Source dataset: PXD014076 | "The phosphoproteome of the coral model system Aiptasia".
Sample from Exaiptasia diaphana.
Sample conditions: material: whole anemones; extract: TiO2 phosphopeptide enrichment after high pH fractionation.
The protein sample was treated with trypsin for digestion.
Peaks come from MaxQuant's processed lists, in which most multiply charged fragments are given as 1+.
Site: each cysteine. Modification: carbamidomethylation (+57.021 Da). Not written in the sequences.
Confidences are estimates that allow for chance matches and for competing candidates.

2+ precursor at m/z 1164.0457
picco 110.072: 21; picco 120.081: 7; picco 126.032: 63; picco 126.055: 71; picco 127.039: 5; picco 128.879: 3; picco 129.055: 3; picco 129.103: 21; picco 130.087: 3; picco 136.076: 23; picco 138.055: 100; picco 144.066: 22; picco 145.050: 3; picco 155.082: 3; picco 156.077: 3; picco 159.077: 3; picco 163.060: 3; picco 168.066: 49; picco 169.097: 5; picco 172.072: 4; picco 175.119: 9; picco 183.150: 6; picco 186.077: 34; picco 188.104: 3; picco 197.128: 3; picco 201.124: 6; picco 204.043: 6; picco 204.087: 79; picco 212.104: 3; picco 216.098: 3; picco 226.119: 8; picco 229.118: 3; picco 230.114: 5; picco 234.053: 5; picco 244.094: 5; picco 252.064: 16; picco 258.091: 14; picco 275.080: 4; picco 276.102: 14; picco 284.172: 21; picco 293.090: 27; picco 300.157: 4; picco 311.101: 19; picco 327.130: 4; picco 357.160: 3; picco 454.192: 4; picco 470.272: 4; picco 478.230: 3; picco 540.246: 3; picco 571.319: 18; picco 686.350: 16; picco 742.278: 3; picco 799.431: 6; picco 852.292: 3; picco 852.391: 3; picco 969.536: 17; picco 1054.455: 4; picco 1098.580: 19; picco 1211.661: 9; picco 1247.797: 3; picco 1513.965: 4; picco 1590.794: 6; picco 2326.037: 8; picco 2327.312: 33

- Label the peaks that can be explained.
  Imm-H 110.072; y1-H2O+ 129.103; y1-NH3+ 130.087; Imm-Y 136.076; b3-H2O+ 258.091; b3+ 276.102; y2+ 284.172; int. EAV 300.157; b4-H2O+ 357.160; y4+ 470.272; y5+ 571.319; y6+ 686.350; y7+ 799.431; y9+ 969.536; y10+ 1098.580; y11+ 1211.661; y14+ 1590.794

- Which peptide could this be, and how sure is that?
  * GMSVTCTSEYIEAVIDTSVHK (near certain)

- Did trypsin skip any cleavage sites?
  Zero missed sites.

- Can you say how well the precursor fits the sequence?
  Using the theoretical m/z of 1164.0483, one obtains an error of -2.3 ppm.

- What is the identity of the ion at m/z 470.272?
  Identity of m/z 470.272: y4+ - the last 4 residues (SVHK), charge 1+.